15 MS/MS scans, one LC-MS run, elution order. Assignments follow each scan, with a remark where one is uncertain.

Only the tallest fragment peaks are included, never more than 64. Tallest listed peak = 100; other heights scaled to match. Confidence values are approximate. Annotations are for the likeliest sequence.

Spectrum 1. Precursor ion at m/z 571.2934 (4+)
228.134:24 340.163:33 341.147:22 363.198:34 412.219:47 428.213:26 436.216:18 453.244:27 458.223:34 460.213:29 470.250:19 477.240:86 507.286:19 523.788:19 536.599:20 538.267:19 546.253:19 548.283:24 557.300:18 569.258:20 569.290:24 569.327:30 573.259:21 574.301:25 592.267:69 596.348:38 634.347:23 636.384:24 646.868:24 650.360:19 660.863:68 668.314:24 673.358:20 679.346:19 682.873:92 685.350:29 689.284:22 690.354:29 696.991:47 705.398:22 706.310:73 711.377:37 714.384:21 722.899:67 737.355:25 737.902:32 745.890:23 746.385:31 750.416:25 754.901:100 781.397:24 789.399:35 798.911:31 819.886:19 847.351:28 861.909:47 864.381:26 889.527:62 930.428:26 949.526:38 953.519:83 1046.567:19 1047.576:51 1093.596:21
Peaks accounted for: 363.198 is y3, 477.240 is y4, 592.267 is y5, 706.310 is y6, 864.381 is y8, 798.911 is y15++, 228.134 is b2, 428.213 is b4, 685.350 is b6, 660.863 is b12++, 737.902 is b14++, 460.213 is y4-NH3, 689.284 is y6-NH3, 847.351 is y8-NH3, 458.223 is AEKE internal, 636.384 is PIRPTA internal
Call: VQAEKEPIRPTAPGTNDNTSR isolated at M+1 (99%)
Elemental formula: C94H157N31O35
Calculated mass: 2280.1458 Da
Intensity explained: 29%
Backbone bonds with an ion: 10 of 20
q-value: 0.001
Stretches of unproven order: V1-Q2, A3-E4, K5-E6, P7-A12, T19-R21

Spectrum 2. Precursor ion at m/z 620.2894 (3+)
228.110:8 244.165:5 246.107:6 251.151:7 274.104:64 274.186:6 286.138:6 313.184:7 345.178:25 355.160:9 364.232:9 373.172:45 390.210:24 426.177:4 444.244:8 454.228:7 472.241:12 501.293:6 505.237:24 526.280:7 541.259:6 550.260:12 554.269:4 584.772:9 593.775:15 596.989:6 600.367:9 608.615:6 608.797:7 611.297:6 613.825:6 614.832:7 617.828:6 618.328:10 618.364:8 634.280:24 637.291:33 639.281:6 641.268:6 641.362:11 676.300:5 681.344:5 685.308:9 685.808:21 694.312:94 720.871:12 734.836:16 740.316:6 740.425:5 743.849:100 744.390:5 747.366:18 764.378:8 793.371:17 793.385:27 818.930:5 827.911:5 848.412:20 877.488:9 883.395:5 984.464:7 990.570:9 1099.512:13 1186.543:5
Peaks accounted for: 390.210 is y4, 505.237 is y5, 634.280 is y6, 747.366 is y7, 848.412 is y8, 1099.512 is y11, 550.260 is y11++, 1186.543 is y12, 593.775 is y12++, 637.291 is y13++, 694.312 is y14++, 743.849 is y15++, 793.385 is y16++, 274.104 is b3, 373.172 is b4, 472.241 is b5, 541.259 is y11-H2O++, 584.772 is y12-H2O++, 685.308 is y14-H2O++, 734.836 is y15-H2O++, 355.160 is b4-H2O, 454.228 is b5-H2O, 246.107 is a3, 345.178 is a4, 444.244 is a5, 286.138 is GEV internal
Call: SGEVVNSSGGHTLEN(deam)GSAR (99%)
Elemental formula: C73H119N25O32
Calculated mass: 1857.8453 Da
Intensity explained: 69%
Backbone bonds with an ion: 11 of 18
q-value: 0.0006
Stretches of unproven order: S1-E3, G9-H11, G16-R19

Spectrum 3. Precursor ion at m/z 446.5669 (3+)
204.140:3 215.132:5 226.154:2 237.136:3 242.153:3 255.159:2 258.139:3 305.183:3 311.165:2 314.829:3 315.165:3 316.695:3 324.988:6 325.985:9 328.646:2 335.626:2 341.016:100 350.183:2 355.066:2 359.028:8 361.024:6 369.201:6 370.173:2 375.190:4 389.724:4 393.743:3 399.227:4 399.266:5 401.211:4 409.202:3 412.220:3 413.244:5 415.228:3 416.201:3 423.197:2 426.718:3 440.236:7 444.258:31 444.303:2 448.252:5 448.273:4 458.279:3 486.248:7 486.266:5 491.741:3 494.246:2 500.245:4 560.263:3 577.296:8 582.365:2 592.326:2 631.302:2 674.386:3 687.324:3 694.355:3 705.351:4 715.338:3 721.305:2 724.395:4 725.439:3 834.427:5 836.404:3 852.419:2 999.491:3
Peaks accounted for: 369.201 is y3, 440.236 is y4, 577.296 is y5, 705.351 is y6, 852.419 is y7, 426.718 is y7++, 999.491 is y8, 500.245 is y8++, 486.266 is b5, 560.263 is y5-NH3, 491.741 is y8-NH3++, 458.279 is a5
Call: PAGLFFQHAGHR (90%)
Elemental formula: C62H88N20O14
Calculated mass: 1336.6789 Da
Intensity explained: 15%
Backbone bonds with an ion: 6 of 11
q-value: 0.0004
Stretches of unproven order: P1-L4, G10-R12

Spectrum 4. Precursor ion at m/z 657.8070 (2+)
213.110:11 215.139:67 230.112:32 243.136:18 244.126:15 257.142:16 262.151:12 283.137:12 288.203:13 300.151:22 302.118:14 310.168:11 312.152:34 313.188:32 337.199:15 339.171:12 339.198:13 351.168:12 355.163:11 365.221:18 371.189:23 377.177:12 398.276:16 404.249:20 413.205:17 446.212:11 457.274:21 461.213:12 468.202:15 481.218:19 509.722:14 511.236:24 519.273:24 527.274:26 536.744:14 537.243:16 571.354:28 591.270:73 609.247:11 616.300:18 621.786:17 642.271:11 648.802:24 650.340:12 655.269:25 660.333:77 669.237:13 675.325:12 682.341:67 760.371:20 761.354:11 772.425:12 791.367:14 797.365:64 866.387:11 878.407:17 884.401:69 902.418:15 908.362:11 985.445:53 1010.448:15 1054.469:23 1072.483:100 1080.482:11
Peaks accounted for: 404.249 is y3, 519.273 is y4, 682.341 is y5, 797.365 is y6, 884.401 is y7, 985.445 is y8, 1072.483 is y9, 536.744 is y9++, 243.136 is b2, 866.387 is y7-H2O, 1054.469 is y9-H2O, 312.152 is b3-H2O, 413.205 is b4-H2O, 511.236 is b9-H2O++, 215.139 is a2, 648.802 is precursor-H2O++, 537.243 is y9++ isotope
Call: ELSTSDYDKEK (99%)
Elemental formula: C55H87N13O24
Calculated mass: 1313.5987 Da
Intensity explained: 43%
Backbone bonds with an ion: 7 of 10
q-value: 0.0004
Stretches of unproven order: E1-L2, K9-K11

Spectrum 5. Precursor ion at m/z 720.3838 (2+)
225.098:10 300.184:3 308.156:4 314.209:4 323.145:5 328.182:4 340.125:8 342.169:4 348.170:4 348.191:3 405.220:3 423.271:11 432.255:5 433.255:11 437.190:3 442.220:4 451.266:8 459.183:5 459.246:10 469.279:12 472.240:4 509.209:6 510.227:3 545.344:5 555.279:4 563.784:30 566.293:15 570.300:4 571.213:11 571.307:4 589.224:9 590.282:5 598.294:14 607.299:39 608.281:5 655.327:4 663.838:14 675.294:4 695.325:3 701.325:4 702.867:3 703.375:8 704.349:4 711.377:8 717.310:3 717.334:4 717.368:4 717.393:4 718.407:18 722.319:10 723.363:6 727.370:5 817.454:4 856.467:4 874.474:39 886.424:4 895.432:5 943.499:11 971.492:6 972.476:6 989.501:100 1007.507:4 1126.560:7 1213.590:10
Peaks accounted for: 432.255 is y4, 545.344 is y5, 817.454 is y8, 874.474 is y9, 989.501 is y10, 1126.560 is y11, 563.784 is y11++, 1213.590 is y12, 607.299 is y12++, 663.838 is y13++, 314.209 is b3, 451.266 is b4, 566.293 is b5, 895.432 is b9, 856.467 is y9-H2O, 971.492 is y10-H2O, 972.476 is y10-NH3, 598.294 is y12-H2O++, 655.327 is y13-NH3++, 433.255 is b4-H2O, 423.271 is a4, 711.377 is precursor-H2O++, 225.098 is SH internal, 340.125 is SHN(deam) internal
Call: LLSHN(deam)GSNAIGSLR (99%)
Elemental formula: C60H102N20O21
Calculated mass: 1438.7528 Da
Intensity explained: 63%
Backbone bonds with an ion: 8 of 13
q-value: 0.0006
Stretches of unproven order: S7-A9, G11-R14

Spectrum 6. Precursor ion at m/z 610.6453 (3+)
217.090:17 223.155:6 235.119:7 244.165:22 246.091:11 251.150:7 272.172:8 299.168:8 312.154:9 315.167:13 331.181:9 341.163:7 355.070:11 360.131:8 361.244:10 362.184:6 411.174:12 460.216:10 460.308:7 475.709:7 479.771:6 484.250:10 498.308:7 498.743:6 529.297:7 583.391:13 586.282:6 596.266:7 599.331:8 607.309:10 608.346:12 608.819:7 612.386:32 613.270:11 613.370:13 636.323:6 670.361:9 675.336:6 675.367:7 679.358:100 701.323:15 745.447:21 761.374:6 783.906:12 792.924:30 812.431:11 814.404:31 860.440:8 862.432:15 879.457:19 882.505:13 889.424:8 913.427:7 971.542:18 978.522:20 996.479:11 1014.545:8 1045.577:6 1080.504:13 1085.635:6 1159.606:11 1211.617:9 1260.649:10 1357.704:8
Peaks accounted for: 361.244 is y3, 460.308 is y4, 745.447 is y7, 882.505 is y8, 1045.577 is y9, 1159.606 is y10, 1260.649 is y11, 1357.704 is y12, 679.358 is y12++, 792.924 is y15++, 246.091 is b2, 360.131 is b4, 670.361 is y12-H2O++, 783.906 is y15-H2O++, 613.270 is PTNYH internal
Call: NMGGIPTNYHGEVVTIK (99%)
Elemental formula: C80H128N22O25S
Calculated mass: 1828.9142 Da
Intensity explained: 34%
Backbone bonds with an ion: 10 of 16
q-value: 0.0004
Stretches of unproven order: N1-M2, G11-V13, T15-K17

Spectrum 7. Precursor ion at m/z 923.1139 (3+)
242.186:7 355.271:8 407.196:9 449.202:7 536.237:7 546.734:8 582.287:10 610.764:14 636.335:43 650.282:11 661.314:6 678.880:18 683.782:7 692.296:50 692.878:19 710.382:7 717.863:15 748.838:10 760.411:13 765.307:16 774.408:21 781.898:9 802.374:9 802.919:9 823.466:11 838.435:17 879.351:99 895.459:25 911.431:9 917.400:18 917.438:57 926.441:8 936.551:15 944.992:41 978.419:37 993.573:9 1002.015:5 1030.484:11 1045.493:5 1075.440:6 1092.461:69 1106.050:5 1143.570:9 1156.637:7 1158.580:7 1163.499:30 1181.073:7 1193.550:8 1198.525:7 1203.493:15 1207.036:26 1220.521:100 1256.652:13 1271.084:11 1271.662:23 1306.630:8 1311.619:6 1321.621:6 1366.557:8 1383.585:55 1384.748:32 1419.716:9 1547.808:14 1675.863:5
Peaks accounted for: 407.196 is y3, 536.237 is y4, 650.282 is y5, 765.307 is y6, 879.351 is y7, 978.419 is y8, 1092.461 is y9, 546.734 is y9++, 1163.499 is y10, 1220.521 is y11, 610.764 is y11++, 1383.585 is y12, 692.296 is y12++, 748.838 is y13++, 1207.036 is y22++, 1271.084 is y23++, 355.271 is b3, 823.466 is b8, 936.551 is b9, 993.573 is b10, 1156.637 is b11, 1271.662 is b12, 636.335 is b12++, 1384.748 is b13, 692.878 is b13++, 1547.808 is b14, 774.408 is b14++, 802.919 is b15++, 1675.863 is b16, 838.435 is b16++, 895.459 is b17++, 944.992 is b18++, 1002.015 is b19++, 1181.073 is b22++, 1075.440 is y9-NH3, 1203.493 is y11-NH3, 1366.557 is y12-NH3, 683.782 is y12-NH3++, 1198.525 is y22-NH3++, 917.438 is precursor-NH3+++, 242.186 is LK internal, 449.202 is LGYD internal, 582.287 is PGDQAL internal
Call: ILKPGDQALGYDIYGANVNDNEMEK (99%)
Elemental formula: C120H187N31O42S
Calculated mass: 2766.3171 Da
Intensity explained: 83%
Backbone bonds with an ion: 17 of 24
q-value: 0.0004
Stretches of unproven order: P4-A8, M23-K25

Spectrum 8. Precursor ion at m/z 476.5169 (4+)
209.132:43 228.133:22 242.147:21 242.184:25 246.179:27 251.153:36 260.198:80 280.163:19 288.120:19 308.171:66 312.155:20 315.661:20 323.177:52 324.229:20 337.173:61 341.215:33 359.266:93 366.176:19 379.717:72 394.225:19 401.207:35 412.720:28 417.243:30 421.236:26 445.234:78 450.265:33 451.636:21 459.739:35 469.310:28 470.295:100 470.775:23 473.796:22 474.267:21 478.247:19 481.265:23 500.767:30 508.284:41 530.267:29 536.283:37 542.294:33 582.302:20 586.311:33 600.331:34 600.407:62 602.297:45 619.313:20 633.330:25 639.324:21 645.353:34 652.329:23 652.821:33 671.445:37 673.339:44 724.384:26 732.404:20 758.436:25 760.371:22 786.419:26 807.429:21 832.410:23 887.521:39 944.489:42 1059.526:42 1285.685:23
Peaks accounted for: 260.198 is y2, 359.266 is y3, 600.407 is y5, 671.445 is y6, 887.521 is y8, 652.329 is b12++, 470.295 is y4-NH3, 288.120 is SEA internal, 308.171 is LHG internal, 366.176 is DLH internal, 401.207 is SEAL internal, 445.234 is HGLH internal
Call: MIDLHGLHVSEALQVLK (90%)
Elemental formula: C85H143N23O24S
Calculated mass: 1902.0397 Da
Intensity explained: 30%
Backbone bonds with an ion: 5 of 16
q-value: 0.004
Stretches of unproven order: M1-V9, S10-E11, L13-Q14, L16-K17

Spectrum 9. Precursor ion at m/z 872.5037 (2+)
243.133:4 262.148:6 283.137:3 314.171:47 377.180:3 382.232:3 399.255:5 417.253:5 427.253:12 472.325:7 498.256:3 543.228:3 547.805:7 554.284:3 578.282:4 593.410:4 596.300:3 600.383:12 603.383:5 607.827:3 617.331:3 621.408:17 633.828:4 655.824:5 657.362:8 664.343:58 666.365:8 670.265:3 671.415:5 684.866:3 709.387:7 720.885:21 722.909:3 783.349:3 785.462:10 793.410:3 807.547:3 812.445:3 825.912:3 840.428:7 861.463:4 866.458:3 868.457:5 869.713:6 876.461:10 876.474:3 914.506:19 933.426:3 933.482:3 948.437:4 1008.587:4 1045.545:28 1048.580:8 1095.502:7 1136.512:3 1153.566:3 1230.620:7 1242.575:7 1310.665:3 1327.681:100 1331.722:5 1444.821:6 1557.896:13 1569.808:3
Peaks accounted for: no assignments
Call: not identified

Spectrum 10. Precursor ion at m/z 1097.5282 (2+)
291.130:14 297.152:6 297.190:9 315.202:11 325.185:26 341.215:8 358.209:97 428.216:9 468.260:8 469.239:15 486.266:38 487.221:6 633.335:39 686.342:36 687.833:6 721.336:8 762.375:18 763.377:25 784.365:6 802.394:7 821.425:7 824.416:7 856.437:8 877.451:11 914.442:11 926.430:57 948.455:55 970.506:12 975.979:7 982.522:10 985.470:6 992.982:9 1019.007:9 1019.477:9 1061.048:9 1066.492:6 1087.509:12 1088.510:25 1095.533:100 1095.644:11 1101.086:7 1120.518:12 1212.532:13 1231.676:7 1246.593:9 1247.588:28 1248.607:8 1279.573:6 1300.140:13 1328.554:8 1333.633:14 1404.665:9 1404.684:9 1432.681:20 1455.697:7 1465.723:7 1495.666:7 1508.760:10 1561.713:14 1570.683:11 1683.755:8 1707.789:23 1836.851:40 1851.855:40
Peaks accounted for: 358.209 is y3, 486.266 is y4, 633.335 is y5, 762.375 is y6, 948.455 is y7, 1212.532 is y9, 1570.683 is y12, 1683.755 is y13, 1851.855 is y15, 926.430 is y15++, 975.979 is y16++, 1019.477 is y17++, 982.522 is b10, 1246.593 is b12, 1432.681 is b13, 1561.713 is b14, 1836.851 is b16, 469.239 is y4-NH3, 325.185 is b4-H2O, 1404.684 is a13, 1088.510 is precursor-H2O++
Call: GVSVPALDKDC(triox)LWEFQPNK (90%)
Elemental formula: C97H148N24O32S
Calculated mass: 2193.0412 Da
Intensity explained: 51%
Backbone bonds with an ion: 11 of 18
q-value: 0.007
Stretches of unproven order: G1-V2, P5-A6, D8-D10, C11-L12, P17-K19

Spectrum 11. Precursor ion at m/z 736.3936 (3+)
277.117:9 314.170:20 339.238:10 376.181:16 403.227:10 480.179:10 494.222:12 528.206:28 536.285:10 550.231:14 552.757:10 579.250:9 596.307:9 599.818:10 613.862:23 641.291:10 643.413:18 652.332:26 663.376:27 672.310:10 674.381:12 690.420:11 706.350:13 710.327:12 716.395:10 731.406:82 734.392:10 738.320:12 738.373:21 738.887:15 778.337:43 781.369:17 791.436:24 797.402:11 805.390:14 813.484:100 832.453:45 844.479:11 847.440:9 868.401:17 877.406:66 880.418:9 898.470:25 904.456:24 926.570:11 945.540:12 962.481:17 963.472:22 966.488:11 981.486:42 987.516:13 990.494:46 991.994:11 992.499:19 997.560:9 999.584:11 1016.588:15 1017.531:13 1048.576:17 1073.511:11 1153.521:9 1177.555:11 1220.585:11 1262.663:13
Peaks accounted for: 674.381 is y6, 731.406 is y7, 832.453 is y8, 945.540 is y9, 1016.588 is y10, 613.862 is y12++, 652.332 is b6, 781.369 is b7, 868.401 is b8, 981.486 is b9, 1262.663 is b12, 898.470 is y17-NH3++, 963.472 is b9-H2O
Call: PSPIQEESIPIALTGSDILAR (90%)
Elemental formula: C97H163N25O33
Calculated mass: 2206.1845 Da
Intensity explained: 29%
Backbone bonds with an ion: 9 of 20
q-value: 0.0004
Stretches of unproven order: P1-E6, P10-I11, S16-R21

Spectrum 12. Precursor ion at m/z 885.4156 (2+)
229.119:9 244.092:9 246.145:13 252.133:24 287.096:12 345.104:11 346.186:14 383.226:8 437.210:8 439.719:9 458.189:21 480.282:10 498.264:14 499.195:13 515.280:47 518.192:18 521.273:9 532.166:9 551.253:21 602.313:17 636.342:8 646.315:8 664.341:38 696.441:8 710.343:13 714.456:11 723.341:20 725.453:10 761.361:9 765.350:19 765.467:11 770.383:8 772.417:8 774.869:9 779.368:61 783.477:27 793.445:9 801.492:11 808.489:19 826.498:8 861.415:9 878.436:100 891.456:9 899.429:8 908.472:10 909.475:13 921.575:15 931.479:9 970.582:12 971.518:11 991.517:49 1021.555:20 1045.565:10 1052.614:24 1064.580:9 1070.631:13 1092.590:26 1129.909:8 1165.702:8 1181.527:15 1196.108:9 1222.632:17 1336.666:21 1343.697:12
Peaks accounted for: 480.282 is y4, 793.445 is y7, 908.472 is y8, 1021.555 is y9, 1092.590 is y10, 1336.666 is y12, 287.096 is b3, 602.313 is y11-H2O++, 532.166 is b5-NH3
Call: N(deam)GNFDEALDLEAFVSK (55%); alternatively NGN(deam)FDEALDLEAFVSK (30%)
Too few site-determining ions to place the modification firmly.

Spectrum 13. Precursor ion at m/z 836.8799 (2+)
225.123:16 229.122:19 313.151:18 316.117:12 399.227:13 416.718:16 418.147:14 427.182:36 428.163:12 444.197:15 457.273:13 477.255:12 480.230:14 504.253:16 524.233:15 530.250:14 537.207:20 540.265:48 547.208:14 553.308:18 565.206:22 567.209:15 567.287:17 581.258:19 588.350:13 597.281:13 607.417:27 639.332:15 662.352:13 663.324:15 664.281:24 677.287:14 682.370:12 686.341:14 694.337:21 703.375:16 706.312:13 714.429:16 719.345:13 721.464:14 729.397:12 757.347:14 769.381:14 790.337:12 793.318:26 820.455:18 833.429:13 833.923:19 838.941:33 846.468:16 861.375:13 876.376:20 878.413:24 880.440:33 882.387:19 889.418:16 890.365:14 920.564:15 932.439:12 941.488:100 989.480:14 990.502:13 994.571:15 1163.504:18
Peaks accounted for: 880.440 is y9, 565.206 is b5, 664.281 is b6, 793.318 is b7, 1163.504 is b11
Call: AC(cam)DAFVELADASGYAL (75%); alternatively something unlisted (25%)

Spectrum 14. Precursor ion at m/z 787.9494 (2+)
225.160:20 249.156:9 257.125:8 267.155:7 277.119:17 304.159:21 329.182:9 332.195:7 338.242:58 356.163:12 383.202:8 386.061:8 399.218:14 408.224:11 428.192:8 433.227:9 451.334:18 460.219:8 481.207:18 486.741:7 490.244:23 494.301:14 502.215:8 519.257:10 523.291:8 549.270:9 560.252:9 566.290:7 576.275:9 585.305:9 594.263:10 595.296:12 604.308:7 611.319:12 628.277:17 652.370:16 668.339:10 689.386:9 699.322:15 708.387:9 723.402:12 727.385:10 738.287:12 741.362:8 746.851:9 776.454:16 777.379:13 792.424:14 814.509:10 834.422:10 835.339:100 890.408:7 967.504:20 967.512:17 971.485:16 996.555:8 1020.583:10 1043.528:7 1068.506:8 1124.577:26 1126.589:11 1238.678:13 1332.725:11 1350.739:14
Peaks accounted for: 494.301 is y4, 652.370 is y6, 723.402 is y7, 1124.577 is y11, 1350.739 is y13, 225.160 is b2, 338.242 is b3, 451.334 is b4, 1332.725 is y13-H2O, 329.182 is LGTG internal
Call: (+26)-VVLLGTGWAGTSFLK (40%); alternatively something unlisted (60%)

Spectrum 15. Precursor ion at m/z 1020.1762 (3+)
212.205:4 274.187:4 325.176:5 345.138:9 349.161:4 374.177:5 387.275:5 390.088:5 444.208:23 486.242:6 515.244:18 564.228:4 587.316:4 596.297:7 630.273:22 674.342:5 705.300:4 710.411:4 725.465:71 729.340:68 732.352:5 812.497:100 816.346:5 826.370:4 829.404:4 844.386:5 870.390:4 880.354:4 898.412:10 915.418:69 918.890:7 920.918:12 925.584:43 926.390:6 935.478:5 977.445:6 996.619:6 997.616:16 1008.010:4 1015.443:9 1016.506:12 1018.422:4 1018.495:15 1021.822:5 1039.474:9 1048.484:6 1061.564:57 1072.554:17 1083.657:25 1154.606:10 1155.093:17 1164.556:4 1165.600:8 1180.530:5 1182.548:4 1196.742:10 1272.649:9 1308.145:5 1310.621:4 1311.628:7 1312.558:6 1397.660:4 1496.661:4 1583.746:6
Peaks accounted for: 274.187 is y2, 387.275 is y3, 725.465 is y6, 812.497 is y7, 925.584 is y8, 996.619 is y9, 1083.657 is y10, 1196.742 is y11, 1072.554 is y20++, 1165.600 is y21++, 1272.649 is y23++, 1308.145 is y24++, 345.138 is b4, 444.208 is b5, 515.244 is b6, 630.273 is b7, 729.340 is b8, 915.418 is b9, 1182.548 is b12-H2O
Call: DSAAVADVWPSTSAFDGYLSALSPIQLVR and a sodium ion in place of a proton (+21.982 Da), position not fixed by the fragments (90%)

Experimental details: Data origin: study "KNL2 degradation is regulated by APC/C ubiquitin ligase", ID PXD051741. The sample originates from Arabidopsis thaliana. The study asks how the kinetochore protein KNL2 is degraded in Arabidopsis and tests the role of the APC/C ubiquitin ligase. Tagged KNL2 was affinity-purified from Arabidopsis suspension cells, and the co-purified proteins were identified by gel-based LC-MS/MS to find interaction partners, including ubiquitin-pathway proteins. Digested with trypsin. Instrument of acquisition: maXis.